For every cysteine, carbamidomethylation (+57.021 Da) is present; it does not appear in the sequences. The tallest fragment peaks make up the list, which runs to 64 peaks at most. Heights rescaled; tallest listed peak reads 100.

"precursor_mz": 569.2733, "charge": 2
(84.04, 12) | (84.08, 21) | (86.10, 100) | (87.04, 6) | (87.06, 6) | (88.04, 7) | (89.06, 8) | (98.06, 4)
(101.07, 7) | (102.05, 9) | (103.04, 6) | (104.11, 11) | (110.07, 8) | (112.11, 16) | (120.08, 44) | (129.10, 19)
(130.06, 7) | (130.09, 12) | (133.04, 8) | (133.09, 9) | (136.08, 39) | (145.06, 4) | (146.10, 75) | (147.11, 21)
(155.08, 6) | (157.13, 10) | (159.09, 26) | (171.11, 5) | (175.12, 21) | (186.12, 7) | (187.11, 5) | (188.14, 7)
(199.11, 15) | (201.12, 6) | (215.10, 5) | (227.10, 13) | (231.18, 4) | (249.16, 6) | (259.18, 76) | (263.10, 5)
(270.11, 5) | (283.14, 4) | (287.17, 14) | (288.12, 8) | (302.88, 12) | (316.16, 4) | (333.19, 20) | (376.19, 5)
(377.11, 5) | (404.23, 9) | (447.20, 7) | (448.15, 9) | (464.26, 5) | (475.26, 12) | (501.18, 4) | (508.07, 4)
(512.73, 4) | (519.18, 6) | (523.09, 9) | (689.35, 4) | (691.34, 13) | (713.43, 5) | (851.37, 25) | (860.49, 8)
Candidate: [Delta:H(2)C(2)]-IFCSEAAWK (85%)
Calculated monoisotopic mass: 1136.5325 Da
Bond coverage: 6 of 8
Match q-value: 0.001
Protein: Very long-chain specific acyl-CoA dehydrogenase, mitochondrial (Acadvl, P50544)
Species: Mus musculus
Order taken from the database: I1-F2, S4-E5
Fragment matches: 147.11 is y1, 333.19 is y2, 404.23 is y3, 475.26 is y4, 691.34 is y6, 851.37 is y7, 287.17 is b2, 447.20 is b3, 129.10 is y1-18, 130.09 is y1-17, 316.16 is y2-17, 112.11 is a1, 259.18 is a2, 270.11 is internal SEA-18, 288.12 is internal SEA, 377.11 is internal CSE, 448.15 is internal CSEA, 84.04 is imm. E-18, 84.08 is imm. K-17, 86.10 is imm. L/I, 102.05 is imm. E, 120.08 is imm. F, 133.04 is imm. C(cam), 159.09 is imm. W

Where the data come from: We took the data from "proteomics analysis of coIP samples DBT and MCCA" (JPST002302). The sample was sourced from Mus musculus. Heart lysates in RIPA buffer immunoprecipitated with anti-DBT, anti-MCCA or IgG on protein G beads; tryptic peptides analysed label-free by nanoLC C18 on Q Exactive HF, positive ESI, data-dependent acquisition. Conditions of this sample: genotype: wild type; treatment: anti-MCCA antibody pull-down. Digest: trypsin. Note that fragmentation was by HCD.